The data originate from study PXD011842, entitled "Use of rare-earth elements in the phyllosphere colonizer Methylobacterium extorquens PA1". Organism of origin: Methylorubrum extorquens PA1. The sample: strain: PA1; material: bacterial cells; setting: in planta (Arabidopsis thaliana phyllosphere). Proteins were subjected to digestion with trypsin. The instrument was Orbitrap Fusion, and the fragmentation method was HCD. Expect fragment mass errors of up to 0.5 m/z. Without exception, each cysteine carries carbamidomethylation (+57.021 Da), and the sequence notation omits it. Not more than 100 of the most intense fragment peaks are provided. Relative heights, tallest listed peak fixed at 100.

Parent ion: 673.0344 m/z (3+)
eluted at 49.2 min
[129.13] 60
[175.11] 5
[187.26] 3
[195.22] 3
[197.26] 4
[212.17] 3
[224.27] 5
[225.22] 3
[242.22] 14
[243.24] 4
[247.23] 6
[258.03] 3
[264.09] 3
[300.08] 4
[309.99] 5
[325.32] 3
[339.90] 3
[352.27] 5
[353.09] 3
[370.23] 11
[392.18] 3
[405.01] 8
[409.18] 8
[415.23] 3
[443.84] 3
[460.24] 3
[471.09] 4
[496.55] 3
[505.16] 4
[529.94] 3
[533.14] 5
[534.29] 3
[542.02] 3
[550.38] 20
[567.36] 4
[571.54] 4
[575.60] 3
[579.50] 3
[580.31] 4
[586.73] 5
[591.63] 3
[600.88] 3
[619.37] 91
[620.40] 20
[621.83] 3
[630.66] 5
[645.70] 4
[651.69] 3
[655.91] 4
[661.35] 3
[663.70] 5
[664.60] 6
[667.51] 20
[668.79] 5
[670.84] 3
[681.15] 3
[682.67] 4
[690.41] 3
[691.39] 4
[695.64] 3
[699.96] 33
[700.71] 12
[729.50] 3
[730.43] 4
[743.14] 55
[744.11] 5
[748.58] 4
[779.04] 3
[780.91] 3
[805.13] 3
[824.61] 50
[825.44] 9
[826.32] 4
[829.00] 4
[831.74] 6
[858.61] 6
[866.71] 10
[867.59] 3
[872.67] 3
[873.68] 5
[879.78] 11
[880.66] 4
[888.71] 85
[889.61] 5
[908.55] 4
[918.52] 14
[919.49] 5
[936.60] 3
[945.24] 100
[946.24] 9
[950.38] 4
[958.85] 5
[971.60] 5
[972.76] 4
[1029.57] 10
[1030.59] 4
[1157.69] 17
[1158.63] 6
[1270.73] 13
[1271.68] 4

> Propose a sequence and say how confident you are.
KLQYPVRVDSPDPIYAR (0.99)

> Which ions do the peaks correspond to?
175.11: y1, 409.18: y3, 619.37: y5, 918.52: y8, 743.14: y13^2+, 824.61: y14^2+, 888.71: y15^2+, 945.24: y16^2+, 242.22: b2, 370.23: b3, 729.50: b6, 550.38: b9^2+, 699.96: b12^2+, 392.18: y3-17, 1270.73: y11-18, 352.27: b3-18, 879.78: y15-18^2+ or y15-17^2+, 620.40: y5 isotope, 919.49: y8 isotope